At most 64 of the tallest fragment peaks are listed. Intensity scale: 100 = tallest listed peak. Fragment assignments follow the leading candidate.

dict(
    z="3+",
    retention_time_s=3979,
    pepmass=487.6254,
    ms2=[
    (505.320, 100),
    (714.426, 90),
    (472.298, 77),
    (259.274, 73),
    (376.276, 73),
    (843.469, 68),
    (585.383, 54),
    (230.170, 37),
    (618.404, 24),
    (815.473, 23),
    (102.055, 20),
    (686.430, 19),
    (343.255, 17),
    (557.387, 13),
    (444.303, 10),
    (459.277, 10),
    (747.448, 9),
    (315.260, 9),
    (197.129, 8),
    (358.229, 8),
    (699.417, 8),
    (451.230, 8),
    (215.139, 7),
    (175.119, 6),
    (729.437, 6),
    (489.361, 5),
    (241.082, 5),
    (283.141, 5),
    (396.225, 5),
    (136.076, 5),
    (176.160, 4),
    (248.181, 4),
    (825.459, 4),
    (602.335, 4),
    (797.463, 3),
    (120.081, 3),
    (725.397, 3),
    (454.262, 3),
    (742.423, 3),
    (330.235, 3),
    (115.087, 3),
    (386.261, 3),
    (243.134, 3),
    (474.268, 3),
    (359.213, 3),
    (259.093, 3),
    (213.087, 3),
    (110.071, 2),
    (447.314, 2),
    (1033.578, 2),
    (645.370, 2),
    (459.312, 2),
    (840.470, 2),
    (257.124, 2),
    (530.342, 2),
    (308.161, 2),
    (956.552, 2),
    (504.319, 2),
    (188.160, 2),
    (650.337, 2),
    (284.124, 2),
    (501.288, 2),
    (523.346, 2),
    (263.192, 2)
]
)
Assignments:
m/z 505.320: y2
m/z 714.426: b4
m/z 472.298: b2
m/z 376.276: y1
m/z 843.469: b5
m/z 585.383: b3
m/z 230.170: cleaved tag
m/z 618.404: y3
m/z 815.473: a5
m/z 102.055: immonium E
m/z 686.430: a4
m/z 343.255: b1
m/z 557.387: a3
m/z 444.303: a2
m/z 747.448: y4
m/z 315.260: a1
m/z 215.139: int(EL-28)
m/z 729.437: y4-18
m/z 241.082: int(EE-18)
m/z 825.459: b5-18
m/z 243.134: int(EL)
m/z 259.093: int(EE)
m/z 956.552: b6
Proposed peptide: [+229.1629]-IELEEIEK[+229.1629] (confidence 99%)
Modified residues: a TMT 6/10/11-plex tag on the N-terminus and a TMT 6/10/11-plex tag on K8 | Elemental formula: C60[13C]8H115N11[15N]2O21 | Error: +0.3 ppm | Matched intensity: 76% | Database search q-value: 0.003 | Organism: Bacillus subtilis | Order not shown by the fragments: none

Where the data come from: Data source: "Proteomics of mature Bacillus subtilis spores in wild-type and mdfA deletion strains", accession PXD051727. The origin of the sample is Bacillus subtilis PY79. Experimental condition: strain: PY79; material: mature spores; extract: high pH reversed-phase peptide fraction; fraction: 2. Protein cleavage by trypsin. For these measurements the instrument was Orbitrap Fusion.